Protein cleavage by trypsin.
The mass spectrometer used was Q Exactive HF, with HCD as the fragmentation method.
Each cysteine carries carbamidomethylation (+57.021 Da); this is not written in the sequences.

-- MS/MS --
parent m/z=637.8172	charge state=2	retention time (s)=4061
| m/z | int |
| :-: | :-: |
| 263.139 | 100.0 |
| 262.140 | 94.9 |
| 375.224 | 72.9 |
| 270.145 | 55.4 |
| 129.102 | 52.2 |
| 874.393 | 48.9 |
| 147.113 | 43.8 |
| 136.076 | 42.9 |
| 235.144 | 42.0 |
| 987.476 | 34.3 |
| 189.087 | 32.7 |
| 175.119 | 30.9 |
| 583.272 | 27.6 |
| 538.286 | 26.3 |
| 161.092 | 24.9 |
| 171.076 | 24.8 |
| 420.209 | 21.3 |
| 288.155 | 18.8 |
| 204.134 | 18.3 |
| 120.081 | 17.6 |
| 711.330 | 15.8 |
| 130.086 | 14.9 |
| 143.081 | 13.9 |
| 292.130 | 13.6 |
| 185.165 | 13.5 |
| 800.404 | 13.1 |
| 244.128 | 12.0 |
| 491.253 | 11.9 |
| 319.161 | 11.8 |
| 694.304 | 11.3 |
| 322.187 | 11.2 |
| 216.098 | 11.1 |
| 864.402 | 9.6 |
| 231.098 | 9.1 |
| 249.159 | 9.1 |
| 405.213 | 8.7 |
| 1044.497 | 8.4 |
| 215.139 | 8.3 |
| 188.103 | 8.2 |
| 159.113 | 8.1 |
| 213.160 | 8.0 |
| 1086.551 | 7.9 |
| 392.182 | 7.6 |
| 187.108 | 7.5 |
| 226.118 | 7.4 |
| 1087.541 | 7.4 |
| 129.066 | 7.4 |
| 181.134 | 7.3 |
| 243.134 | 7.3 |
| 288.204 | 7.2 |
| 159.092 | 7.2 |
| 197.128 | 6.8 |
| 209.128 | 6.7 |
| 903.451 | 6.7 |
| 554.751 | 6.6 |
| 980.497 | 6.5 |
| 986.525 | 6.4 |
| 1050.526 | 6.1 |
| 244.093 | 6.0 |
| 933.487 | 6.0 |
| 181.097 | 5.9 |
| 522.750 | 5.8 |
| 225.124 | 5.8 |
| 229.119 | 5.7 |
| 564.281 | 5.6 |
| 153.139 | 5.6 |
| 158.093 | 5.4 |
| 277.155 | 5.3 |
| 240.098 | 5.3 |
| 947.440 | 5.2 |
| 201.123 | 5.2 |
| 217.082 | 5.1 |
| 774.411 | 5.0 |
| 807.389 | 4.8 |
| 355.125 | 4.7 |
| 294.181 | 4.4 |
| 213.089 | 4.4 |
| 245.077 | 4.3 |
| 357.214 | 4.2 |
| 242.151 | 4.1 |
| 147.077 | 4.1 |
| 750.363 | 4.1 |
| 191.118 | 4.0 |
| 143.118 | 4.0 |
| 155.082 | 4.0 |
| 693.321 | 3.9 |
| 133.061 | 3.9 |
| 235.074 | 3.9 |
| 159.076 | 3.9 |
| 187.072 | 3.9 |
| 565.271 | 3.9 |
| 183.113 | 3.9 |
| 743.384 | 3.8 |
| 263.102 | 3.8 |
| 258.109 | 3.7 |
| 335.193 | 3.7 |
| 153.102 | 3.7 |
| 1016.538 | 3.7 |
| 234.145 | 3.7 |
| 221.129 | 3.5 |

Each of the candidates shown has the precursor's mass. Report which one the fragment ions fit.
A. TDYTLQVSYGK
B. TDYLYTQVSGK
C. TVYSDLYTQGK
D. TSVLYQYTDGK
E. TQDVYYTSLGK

D: TSVLYQYTDGK.

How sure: very high, 99%
Identified fragments: 147.113 y1 | 204.134 y2 | 319.161 y3 | 420.209 y4 | 583.272 y5 | 711.330 y6 | 874.393 y7 | 987.476 y8 | 1086.551 y9 | 189.087 b2 | 288.155 b3 | 129.102 y1-H2O | 130.086 y1-NH3 | 187.108 y2-NH3 | 693.321 y6-H2O | 694.304 y6-NH3 | 171.076 b2-H2O | 270.145 b3-H2O | 161.092 a2 | 405.213 internal-LYQ | 136.076 imm Y